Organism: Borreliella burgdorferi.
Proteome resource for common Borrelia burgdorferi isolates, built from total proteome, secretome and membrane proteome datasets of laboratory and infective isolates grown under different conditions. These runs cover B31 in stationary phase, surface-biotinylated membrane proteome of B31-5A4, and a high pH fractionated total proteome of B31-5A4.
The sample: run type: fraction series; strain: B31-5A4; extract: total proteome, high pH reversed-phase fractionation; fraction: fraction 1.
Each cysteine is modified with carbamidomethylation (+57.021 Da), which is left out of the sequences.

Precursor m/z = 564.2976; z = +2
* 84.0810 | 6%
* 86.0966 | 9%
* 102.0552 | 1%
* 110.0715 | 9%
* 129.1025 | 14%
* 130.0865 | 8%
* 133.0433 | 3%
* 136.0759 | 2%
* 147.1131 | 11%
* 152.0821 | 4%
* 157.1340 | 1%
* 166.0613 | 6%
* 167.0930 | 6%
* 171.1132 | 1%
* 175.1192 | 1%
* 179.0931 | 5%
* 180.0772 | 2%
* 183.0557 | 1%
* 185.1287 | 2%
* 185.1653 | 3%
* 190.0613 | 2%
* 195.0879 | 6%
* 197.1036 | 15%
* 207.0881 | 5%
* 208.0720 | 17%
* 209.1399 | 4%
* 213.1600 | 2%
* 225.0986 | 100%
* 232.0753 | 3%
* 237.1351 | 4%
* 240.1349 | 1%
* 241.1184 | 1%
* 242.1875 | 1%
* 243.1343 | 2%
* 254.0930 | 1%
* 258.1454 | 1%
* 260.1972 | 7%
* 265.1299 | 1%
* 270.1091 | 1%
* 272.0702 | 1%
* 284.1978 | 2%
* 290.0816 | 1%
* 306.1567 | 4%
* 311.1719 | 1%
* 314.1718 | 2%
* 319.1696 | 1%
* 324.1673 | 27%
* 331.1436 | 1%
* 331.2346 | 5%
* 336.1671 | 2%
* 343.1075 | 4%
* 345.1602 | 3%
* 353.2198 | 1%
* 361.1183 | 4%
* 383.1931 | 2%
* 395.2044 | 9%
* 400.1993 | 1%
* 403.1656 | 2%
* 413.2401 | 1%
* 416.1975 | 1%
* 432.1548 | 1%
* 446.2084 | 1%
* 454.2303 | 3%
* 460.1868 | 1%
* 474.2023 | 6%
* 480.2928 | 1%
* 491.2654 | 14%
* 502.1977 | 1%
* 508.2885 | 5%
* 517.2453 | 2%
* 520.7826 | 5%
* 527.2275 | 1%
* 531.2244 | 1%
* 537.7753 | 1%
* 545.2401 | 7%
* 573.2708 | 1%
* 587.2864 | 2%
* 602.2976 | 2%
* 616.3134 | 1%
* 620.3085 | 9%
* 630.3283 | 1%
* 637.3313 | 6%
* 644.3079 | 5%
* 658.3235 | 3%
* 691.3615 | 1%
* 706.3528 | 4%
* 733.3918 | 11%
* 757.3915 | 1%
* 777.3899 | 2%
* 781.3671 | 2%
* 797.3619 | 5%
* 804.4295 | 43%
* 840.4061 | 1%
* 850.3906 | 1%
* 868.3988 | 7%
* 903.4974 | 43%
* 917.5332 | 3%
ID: SHVALECALK
Assignment confidence: confident
Modified residues: only the fixed ones
Precursor mass error: +0.1 ppm
Cleavages seen: 9 of 9
Observed mass: 1126.581 Da
Peak assignments:
ion	m/z
imm K-NH3	84.0810
imm L/I	86.0966
imm E	102.0552
imm H	110.0715
y1-H2O	129.1025
y1-NH3	130.0865
imm C(cam)	133.0433
y1	147.1131
internal-AL-CO	157.1340
internal-VA	171.1132
internal-AL	185.1287
a2	197.1036
b2-H2O	207.0881
internal-HV-CO	209.1399
b2	225.0986
internal-CA	232.0753
internal-HV	237.1351
y2-H2O	242.1875
internal-LE	243.1343
y2	260.1972
internal-EC-H2O	272.0702
internal-VAL	284.1978
internal-EC	290.0816
b3-H2O	306.1567
internal-ALE	314.1718
b6^2+	319.1696
b3	324.1673
y3	331.2346
internal-ECA-H2O	343.1075
internal-CAL	345.1602
internal-ECA	361.1183
b4	395.2044
internal-LEC	403.1656
internal-VALE	413.2401
internal-ALEC	474.2023
a5	480.2928
y4	491.2654
b5	508.2885
y9^2+	520.7826
y5-H2O	602.2976
y5	620.3085
b6	637.3313
y6	733.3918
b7	797.3619
y7	804.4295
a8	840.4061
b8-H2O	850.3906
b8	868.3988
y8	903.4974